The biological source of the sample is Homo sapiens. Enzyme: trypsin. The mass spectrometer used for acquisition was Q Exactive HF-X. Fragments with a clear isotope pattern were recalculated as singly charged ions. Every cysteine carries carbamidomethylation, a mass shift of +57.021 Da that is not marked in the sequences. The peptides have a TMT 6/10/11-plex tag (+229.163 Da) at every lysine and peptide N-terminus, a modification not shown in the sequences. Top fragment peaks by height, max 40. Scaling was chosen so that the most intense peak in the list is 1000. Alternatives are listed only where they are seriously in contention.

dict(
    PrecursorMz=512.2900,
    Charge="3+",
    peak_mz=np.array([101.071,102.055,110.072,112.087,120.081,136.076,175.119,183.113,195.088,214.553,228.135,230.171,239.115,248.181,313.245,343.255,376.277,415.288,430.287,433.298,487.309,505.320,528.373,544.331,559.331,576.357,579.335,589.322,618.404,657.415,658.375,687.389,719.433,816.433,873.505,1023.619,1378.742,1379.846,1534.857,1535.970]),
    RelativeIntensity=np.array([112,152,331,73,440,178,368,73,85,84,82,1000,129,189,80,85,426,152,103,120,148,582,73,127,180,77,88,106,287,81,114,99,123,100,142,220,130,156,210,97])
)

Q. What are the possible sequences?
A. LSEQELQFRR (99%)

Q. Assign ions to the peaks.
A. immonium Q (101.071) | immonium E (102.055) | immonium R-NH3 (112.087) | immonium F (120.081) | y1 (175.119) | tag ion (230.171) | b1 (343.255) | b2 (430.287) | b3 (559.331) | y4-NH3 (589.322) | b4 (687.389) | y5 (719.433) | b5 (816.433) | p (1534.857)

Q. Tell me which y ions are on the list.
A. y1 and y5.

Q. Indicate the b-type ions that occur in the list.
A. b1, b2, b3, b4 and b5.